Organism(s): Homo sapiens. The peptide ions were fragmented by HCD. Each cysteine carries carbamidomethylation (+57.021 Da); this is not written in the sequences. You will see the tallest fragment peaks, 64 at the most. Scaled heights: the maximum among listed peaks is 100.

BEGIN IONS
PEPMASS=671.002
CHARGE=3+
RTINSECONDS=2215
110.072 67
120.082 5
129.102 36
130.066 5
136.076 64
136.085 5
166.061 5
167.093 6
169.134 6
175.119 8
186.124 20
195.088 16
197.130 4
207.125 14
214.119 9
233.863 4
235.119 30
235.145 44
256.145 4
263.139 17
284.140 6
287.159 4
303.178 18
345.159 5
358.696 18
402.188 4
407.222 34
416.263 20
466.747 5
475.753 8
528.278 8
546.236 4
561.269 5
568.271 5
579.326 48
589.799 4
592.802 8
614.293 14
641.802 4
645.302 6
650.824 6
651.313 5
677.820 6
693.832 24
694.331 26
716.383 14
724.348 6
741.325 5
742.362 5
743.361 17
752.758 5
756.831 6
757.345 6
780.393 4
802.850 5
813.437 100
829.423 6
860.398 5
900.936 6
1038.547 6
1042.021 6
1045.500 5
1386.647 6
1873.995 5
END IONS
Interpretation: GGKPWVSDFSHPHYLAGR (99%)
Modified residues: none; Formula: C93H131N27O24; Calculated monoisotopic mass: 2009.9860 Da; Intensity explained: 64%; Source protein: Cytosolic non-specific dipeptidase (CNDP2, Q96KP4); Protein positions: 381-398; Species: Homo sapiens; Neutral mass: 2009.984 Da; Order not fixed by the main ion series: G1-W5, S7-D8, F9-S10, A16-G17
Peak labels: imm H at 110.07, imm F at 120.08, imm Y at 136.08, y1 at 175.12, int(GK) at 186.12, int(HP-28) at 207.13, int(HP) at 235.12, int(PW-28) at 256.15, int(PW) at 284.14, y3 at 303.18, y6^2 at 358.70, y7^2 at 407.22, y4 at 416.26, y8^2 at 475.75, y5 at 579.33, y10^2 at 592.80, y11-17^2 at 641.80, y12^2 at 693.83, y12^2 iso1 at 694.33, y6 at 716.38, y13^2 at 743.36, y7 at 813.44, y12 at 1386.65